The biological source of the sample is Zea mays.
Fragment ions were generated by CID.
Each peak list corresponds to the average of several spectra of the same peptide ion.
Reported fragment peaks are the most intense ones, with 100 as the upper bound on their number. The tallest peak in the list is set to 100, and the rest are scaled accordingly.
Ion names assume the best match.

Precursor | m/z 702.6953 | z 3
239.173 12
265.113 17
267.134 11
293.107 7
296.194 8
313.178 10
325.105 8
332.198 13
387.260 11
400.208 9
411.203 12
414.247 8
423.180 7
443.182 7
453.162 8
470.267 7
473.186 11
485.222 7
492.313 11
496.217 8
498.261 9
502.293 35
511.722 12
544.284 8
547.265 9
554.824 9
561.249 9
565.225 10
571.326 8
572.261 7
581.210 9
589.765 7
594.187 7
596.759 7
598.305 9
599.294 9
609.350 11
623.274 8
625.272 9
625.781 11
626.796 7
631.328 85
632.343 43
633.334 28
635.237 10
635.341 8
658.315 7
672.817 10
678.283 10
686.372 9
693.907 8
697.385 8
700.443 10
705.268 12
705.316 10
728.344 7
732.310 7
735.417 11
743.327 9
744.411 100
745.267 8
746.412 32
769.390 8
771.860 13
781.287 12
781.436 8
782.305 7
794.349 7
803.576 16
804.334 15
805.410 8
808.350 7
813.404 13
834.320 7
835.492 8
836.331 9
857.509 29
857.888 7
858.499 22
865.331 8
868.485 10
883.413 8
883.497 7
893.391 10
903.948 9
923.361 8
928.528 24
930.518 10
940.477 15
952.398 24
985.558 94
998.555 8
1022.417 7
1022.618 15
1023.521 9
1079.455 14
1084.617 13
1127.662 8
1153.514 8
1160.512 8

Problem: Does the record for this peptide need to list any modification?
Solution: No, none to report.

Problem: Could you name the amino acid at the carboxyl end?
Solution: Arginine, symbol R.

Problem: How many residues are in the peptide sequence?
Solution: The peptide has 21 residues.

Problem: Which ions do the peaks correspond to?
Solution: y3 at 387.26; y4 at 502.29; y5 at 631.33; y6 at 744.41; y7 at 857.51; y8 at 928.53; y9 at 985.56; y10 at 1084.62; y18^2+ at 903.95; b6 at 485.22; b7 at 572.26; b11 at 1022.42; b9-H2O at 804.33; b13-H2O at 1160.51; y5 M+1 at 632.34; y7 M+1 at 858.50

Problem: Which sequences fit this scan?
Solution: AVEAGGSSYEAVGALLEDVLR
Certainty: 0.99

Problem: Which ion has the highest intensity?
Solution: At m/z 744.411: y6, corresponding to the last 6 residues (LEDVLR), charge 1+.